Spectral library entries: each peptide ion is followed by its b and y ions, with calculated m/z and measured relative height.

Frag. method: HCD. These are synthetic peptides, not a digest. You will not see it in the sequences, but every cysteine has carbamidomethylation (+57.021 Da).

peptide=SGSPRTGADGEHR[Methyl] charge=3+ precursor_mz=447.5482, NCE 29
145.061: 210 = b2
163.600: 90 = y2(2+)
189.135: 110 = y1
232.093: 80 = b3
256.632: 200 = y4(2+)
314.146: 60 = y5(2+)
326.194: 210 = y2
349.664: 20 = y6(2+)
378.175: 20 = y7(2+)
455.236: 20 = y3
506.750: 20 = y9(2+)
512.258: 180 = y4
555.276: 999 = y10(2+)
586.294: 20 = b6
598.792: 559 = y11(2+)
627.303: 789 = y12(2+)
643.316: 30 = b7
829.380: 80 = b9
886.401: 20 = b10

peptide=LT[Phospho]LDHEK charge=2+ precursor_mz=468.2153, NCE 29
147.113: 370 = y1
276.155: 190 = y2
295.105: 120 = b2
321.166: 70 = y5(2+)
411.673: 30 = y6(2+)
413.214: 929 = y3
528.241: 679 = y4
641.325: 999 = y5
822.339: 100 = y6

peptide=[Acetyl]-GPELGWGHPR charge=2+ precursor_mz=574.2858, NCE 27
175.119: 130 = y1
197.092: 140 = b2
272.172: 460 = y2
326.135: 799 = b3
409.231: 100 = y3
411.722: 140 = y7(2+)
439.219: 220 = b4
466.252: 310 = y4
496.240: 250 = b5
524.770: 669 = y9(2+)
652.331: 240 = y5
709.353: 999 = y6
822.437: 240 = y7
876.400: 140 = b8

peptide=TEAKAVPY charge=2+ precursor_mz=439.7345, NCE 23
182.081: 20 = y1
231.098: 310 = b2
279.134: 999 = y2
302.135: 30 = b3
349.198: 150 = b7(2+)
378.202: 20 = y3
430.230: 30 = b4
501.267: 70 = b5
577.334: 40 = y5
600.335: 759 = b6
648.372: 509 = y6
697.388: 20 = b7
777.414: 50 = y7

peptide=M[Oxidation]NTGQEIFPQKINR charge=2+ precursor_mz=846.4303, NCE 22
175.119: 77 = y1
262.086: 154 = b2
289.162: 230 = y2
363.133: 77 = b3
402.246: 115 = y3
530.341: 77 = y4
548.213: 77 = b5
665.367: 77 = y11(2+)
677.256: 154 = b6
715.891: 269 = y12(2+)
755.452: 999 = y6
790.340: 230 = b7
902.521: 577 = y7
937.408: 269 = b8
1015.605: 230 = y8
1144.647: 230 = y9
1272.706: 38 = y10
1290.615: 38 = b11
1329.727: 192 = y11
1403.699: 38 = b12

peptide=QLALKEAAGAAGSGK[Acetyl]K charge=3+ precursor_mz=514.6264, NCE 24
147.113: 50 = y1
231.140: 10 = y4(2+)
242.150: 130 = b2
259.650: 40 = y5(2+)
295.169: 190 = y6(2+)
313.187: 40 = b3
330.687: 60 = y7(2+)
359.198: 90 = y8(2+)
374.240: 100 = y3
394.717: 30 = y9(2+)
413.245: 40 = b8(2+)
426.271: 30 = b4
441.756: 30 = b9(2+)
461.272: 190 = y4
477.274: 110 = b10(2+)
512.793: 70 = b11(2+)
518.293: 999 = y5
558.804: 150 = y12(2+)
589.330: 619 = y6
613.330: 30 = b14(2+)
615.346: 130 = y13(2+)
650.865: 669 = y14(2+)
660.367: 90 = y7
698.383: 10 = b15(2+)
707.407: 100 = y15(2+)
717.389: 240 = y8
754.446: 20 = b7
788.426: 70 = y9
825.483: 50 = b8
859.463: 40 = y10
882.504: 20 = b9
953.541: 30 = b10
988.506: 30 = y11

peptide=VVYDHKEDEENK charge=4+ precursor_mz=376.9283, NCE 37
147.113: 624 = y1
199.144: 125 = b2
261.156: 999 = y2
390.198: 166 = y3
446.206: 83 = y7(2+)
514.736: 541 = y8(2+)
519.241: 250 = y4
572.249: 125 = y9(2+)
634.268: 208 = y5
653.781: 83 = y10(2+)
763.310: 416 = y6
891.405: 375 = y7

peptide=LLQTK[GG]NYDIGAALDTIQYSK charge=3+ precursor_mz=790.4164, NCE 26
147.113: 80 = y1
227.175: 390 = b2
234.145: 170 = y2
355.234: 170 = b3
397.208: 250 = y3
456.282: 70 = b4
484.258: 40 = y8(2+)
488.267: 30 = b7(2+)
525.267: 290 = y4
545.780: 80 = b8(2+)
630.833: 50 = b10(2+)
638.351: 190 = y5
640.348: 40 = y12(2+)
666.351: 130 = b11(2+)
698.420: 70 = b5
701.870: 80 = b12(2+)
739.398: 330 = y6
812.462: 50 = b6
836.415: 80 = y15(2+)
854.425: 999 = y7
967.509: 699 = y8
975.526: 70 = b7
1008.008: 60 = y17(2+)
1038.547: 539 = y9
1090.553: 250 = b8
1109.584: 160 = y10
1166.605: 539 = y11
1203.637: 80 = b9
1279.689: 80 = y12
1331.695: 50 = b11
1394.716: 30 = y13

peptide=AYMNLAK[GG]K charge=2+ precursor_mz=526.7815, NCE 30
147.113: 130 = y1
235.108: 639 = b2
366.148: 60 = b3
389.251: 270 = y2
409.731: 160 = y6(2+)
460.288: 529 = y3
480.191: 50 = b4
491.263: 100 = y7(2+)
573.372: 370 = y4
593.275: 60 = b5
664.312: 10 = b6
687.415: 779 = y5
818.455: 999 = y6
906.450: 20 = b7
981.519: 40 = y7

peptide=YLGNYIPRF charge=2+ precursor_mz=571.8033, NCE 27
166.086: 20 = y1
277.155: 210 = b2
322.187: 10 = y2
334.176: 40 = b3
419.240: 310 = y3
448.219: 50 = b4
490.272: 30 = y8(2+)
532.324: 170 = y4
611.282: 30 = b5
695.388: 150 = y5
724.366: 10 = b6
809.430: 90 = y6
866.452: 999 = y7
979.536: 90 = y8

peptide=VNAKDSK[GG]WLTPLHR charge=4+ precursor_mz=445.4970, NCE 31
156.593: 10 = y2(2+)
175.119: 130 = y1
214.119: 100 = b2
261.661: 310 = y4(2+)
285.156: 20 = b3
312.178: 200 = y2
425.262: 120 = y3
461.767: 20 = y7(2+)
522.315: 999 = y4
522.623: 30 = y12(3+)
528.278: 30 = b5
560.637: 30 = y13(3+)
578.809: 10 = b9(2+)
615.310: 20 = b6
623.362: 430 = y5
629.333: 20 = b10(2+)
683.865: 20 = y10(2+)
736.446: 170 = y6
747.912: 40 = y11(2+)
783.431: 30 = y12(2+)
922.526: 50 = y7

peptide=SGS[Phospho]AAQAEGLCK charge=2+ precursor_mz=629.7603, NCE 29
147.113: 240 = y1
307.143: 470 = y2
312.059: 350 = b3
383.096: 90 = b4
420.228: 70 = y3
454.133: 50 = b5
477.249: 450 = y4
606.292: 320 = y5
677.329: 889 = y6
805.387: 669 = y7
876.424: 999 = y8
947.461: 599 = y9

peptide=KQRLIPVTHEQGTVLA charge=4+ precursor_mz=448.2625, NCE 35
203.139: 681 = y2
263.677: 45 = b4(2+)
320.219: 704 = b5(2+)
401.572: 91 = b10(3+)
413.262: 45 = b3
418.279: 91 = b7(2+)
444.258: 363 = b11(3+)
463.265: 704 = b12(3+)
468.803: 45 = b8(2+)
496.948: 295 = b13(3+)
526.346: 91 = b4
537.333: 386 = b9(2+)
601.854: 795 = b10(2+)
639.430: 681 = b5
665.883: 522 = b11(2+)
694.394: 818 = b12(2+)
744.918: 999 = b13(2+)
794.452: 204 = b14(2+)
835.551: 114 = b7
936.599: 91 = b8
1073.658: 68 = b9
1202.700: 23 = b10

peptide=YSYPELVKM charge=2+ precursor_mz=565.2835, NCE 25
150.058: 60 = y1
251.103: 310 = b2
278.153: 210 = y2
358.704: 120 = y6(2+)
377.222: 30 = y3
414.166: 40 = b3
440.236: 340 = y7(2+)
490.306: 40 = y4
619.348: 40 = y5
716.401: 999 = y6
753.345: 20 = b6
852.414: 70 = b7
879.464: 509 = y7
966.496: 310 = y8
980.509: 20 = b8